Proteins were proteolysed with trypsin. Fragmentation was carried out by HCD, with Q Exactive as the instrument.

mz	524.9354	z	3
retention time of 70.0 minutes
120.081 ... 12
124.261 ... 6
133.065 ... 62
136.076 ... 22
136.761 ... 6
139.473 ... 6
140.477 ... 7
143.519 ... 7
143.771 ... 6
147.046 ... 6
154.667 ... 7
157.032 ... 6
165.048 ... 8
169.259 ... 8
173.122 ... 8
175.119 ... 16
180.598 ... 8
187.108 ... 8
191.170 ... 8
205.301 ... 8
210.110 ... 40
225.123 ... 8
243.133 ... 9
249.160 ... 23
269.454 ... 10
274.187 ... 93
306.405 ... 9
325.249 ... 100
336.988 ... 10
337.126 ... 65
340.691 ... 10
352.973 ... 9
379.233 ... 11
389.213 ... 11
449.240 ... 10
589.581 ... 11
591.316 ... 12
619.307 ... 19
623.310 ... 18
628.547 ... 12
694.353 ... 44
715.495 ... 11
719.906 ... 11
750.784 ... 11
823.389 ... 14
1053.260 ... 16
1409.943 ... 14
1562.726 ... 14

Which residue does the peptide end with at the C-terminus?
Arginine [R].

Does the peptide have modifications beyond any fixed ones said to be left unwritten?
No modification to report.

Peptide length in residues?
Number of residues: 14.

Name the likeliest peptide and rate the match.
{"YIATSTLEASFDVR": 0.99}

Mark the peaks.
274.187,y2
694.353,y6
249.160,a2
136.076,imm(Y)
619.307,b6-H2O
623.310,y5
175.119,y1
823.389,y7
120.081,imm(F)
389.213,y3
449.240,b4